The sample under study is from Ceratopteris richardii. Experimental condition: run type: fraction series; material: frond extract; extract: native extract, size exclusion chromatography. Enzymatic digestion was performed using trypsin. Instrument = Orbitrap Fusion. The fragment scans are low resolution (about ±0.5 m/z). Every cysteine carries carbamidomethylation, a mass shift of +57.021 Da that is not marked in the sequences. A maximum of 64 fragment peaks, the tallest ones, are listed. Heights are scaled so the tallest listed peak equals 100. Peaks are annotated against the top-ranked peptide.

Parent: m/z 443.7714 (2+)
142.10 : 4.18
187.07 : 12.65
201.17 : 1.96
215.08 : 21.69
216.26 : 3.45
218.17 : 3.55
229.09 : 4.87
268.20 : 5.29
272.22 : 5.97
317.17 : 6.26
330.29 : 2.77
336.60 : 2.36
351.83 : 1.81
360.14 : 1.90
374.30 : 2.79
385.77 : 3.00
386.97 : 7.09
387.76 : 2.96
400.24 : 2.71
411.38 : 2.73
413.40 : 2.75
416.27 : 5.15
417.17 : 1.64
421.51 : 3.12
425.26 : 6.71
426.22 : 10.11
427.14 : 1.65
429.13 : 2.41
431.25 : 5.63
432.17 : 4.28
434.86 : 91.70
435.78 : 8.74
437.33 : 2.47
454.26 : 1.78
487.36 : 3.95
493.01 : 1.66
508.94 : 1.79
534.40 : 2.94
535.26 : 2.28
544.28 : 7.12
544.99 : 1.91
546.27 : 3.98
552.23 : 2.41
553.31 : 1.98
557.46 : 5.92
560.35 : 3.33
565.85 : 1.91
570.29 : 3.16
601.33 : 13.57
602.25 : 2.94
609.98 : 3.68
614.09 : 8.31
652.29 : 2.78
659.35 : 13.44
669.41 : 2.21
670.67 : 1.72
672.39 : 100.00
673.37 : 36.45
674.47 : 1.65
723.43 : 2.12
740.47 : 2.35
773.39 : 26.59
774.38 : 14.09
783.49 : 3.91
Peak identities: y2 +AK 218.17; y3 +V 317.17; y4 +V 416.27; y5 +A 487.36; y6 +N 601.33; y7 +A 672.39; y8 +T 773.39; b2 +IT 215.08; b4 +AN 400.24; b6 +AV 570.29; b7 +V 669.41; b8 +A 740.47; b3-H2O 268.20; b6-H2O 552.23; b7-NH3 652.29; b8-NH3 723.43; a2 187.07; precursor-H2O^2 434.86; y4 isotope 417.17; y6 isotope 602.25; y7 isotope 673.37; y8 isotope 774.38
Assignment: ITANAVVAK (almost certain, 99%)
Molecular formula: C39H71N11O12
Theoretical neutral mass: 885.5284 Da
Mass error: -0.1 ppm
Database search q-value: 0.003
Specificity: one end was not made by the enzyme